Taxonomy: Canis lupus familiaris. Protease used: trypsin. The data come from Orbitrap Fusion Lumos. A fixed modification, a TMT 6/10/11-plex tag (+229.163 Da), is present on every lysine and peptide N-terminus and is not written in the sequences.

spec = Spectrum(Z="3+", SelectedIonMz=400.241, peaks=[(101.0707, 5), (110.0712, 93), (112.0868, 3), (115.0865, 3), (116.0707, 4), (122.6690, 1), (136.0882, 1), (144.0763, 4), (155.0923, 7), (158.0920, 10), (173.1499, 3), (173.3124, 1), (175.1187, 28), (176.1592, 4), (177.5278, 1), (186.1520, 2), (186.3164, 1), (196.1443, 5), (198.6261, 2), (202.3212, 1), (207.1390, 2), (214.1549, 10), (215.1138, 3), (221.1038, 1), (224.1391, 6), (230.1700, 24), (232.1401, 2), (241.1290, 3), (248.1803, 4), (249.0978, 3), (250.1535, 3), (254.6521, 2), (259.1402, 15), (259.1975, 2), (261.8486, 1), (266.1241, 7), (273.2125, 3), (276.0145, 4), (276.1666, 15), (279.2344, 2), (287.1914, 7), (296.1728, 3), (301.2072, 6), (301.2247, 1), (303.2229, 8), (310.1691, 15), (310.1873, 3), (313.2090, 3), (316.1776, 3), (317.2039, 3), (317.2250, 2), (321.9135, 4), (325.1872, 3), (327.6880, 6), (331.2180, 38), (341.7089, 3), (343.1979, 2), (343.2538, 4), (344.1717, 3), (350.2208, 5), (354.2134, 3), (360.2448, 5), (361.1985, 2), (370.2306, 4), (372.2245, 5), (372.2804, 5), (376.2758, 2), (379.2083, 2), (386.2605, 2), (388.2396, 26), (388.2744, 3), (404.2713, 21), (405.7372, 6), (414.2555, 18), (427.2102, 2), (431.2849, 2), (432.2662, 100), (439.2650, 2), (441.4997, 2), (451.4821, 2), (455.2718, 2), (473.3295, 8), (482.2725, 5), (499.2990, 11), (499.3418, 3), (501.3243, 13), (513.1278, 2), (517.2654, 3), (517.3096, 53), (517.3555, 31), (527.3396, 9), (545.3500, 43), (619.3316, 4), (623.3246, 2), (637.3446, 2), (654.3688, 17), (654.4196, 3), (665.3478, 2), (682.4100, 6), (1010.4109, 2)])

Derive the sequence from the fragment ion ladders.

The precursor, m/z 400.241 with charge state 3+, has neutral mass 1197.701 Da.

y series, reading in from the C-terminus, initial value water plus a proton (19.018):
y1 175.1187: +156.1009 = R
y2 276.1666: +101.0479 = T
y4 517.3096: +241.1430 = a gap (could be L/I + Q, in either order)
y5 654.3688: +137.0592 = H
Step from the last y ion to MH+: 544.34 = an unassigned stretch

For the b series, read from the N-terminus and start from a proton (1.007):
b1 331.2180: +330.2107 = T with the terminal +229.16
b2 432.2662: +101.0482 = T
b3 545.3500: +113.0838 = L/I
b4 682.4100: +137.0600 = H

So far the sequence reads TTLH[241.1430 Da]TR, with masses in place of the unread parts. Read L as L or I.

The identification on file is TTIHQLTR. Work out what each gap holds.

QL accounts for the 241.1430 gap (calc. 241.143).
Its calculated mass is 1197.703 Da, and the precursor gives 1197.701.

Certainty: 99%
Explained peaks: 101.0707 immonium Q | 110.0712 immonium H | 112.0868 immonium R-NH3 | 158.0920 y1-NH3+ | 175.1187 y1+ | 230.1700 cleaved tag | 250.1535 y4-H2O++ | 259.1402 y2-NH3+ | 266.1241 int(HQ) | 276.1666 y2+ | 303.2229 a1+ | 325.1872 int(QLT-H2O) | 327.6880 y5++ | 331.2180 b1+ | 341.7089 b4++ | 343.1979 int(QLT) | 372.2245 y3-NH3+ | 379.2083 int(IHQ) | 404.2713 a2+ | 405.7372 b5++ | 414.2555 b2-H2O+ | 432.2662 b2+ | 499.2990 y4-H2O+ | 517.3096 y4+ | 517.3555 a3+ | 527.3396 b3-H2O+ | 545.3500 b3+ | 637.3446 y5-NH3+ | 654.3688 y5+ | 682.4100 b4+